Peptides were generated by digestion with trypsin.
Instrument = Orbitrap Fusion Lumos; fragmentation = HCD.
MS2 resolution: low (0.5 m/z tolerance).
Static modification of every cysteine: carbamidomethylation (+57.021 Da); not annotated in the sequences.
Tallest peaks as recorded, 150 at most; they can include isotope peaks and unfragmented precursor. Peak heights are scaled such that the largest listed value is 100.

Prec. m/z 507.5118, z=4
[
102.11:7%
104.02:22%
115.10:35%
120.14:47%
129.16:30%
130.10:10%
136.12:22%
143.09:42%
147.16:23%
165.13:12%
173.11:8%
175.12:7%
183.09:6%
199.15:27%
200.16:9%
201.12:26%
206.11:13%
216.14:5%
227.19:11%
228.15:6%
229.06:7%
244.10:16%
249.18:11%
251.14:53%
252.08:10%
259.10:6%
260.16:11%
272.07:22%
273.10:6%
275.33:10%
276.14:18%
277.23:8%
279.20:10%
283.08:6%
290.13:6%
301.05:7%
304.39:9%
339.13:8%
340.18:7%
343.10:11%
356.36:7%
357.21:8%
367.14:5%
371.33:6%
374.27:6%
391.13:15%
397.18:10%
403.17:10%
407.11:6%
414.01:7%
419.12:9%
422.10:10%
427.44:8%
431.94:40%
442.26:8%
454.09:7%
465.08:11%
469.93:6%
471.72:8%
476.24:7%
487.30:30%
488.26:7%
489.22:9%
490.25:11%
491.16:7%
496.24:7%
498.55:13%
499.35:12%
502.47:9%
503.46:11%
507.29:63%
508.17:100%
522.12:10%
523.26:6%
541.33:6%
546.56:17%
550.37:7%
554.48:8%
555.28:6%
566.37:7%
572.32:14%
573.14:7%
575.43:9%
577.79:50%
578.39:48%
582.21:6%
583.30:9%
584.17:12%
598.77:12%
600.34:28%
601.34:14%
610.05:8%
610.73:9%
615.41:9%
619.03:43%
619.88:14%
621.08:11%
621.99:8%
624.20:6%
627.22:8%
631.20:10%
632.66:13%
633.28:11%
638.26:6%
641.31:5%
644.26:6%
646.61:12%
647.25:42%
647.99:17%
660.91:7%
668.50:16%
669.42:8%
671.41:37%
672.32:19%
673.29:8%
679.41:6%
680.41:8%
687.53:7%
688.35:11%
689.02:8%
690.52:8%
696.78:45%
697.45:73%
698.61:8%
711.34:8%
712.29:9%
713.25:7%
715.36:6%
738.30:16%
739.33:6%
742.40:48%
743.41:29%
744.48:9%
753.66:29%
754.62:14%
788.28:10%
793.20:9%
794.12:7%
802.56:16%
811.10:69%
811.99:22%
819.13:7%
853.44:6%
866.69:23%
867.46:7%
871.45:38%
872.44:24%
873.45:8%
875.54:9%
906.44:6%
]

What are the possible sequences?
* MFQDIGVSKDLNEQFKK: firm

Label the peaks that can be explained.
120.14 [immonium F]; 129.16 [y1-H2O]; 147.16 [y1]; 251.14 [a2]; 275.33 [y2]; 279.20 [b2]; 407.11 [b3]; 522.12 [b4]; 550.37 [y4]; 575.43 [y9^2+]; 619.03 [y10^2+]; 668.50 [y11^2+]; 679.41 [y5]; 696.78 [y12^2+]; 753.66 [y13^2+]; 811.10 [y14^2+]; 906.44 [y7]

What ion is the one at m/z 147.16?
The identity of the m/z 147.16 peak is y1: the last residue (K), charge 1+.

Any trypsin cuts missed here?
It contains 2, located after K9 and K16.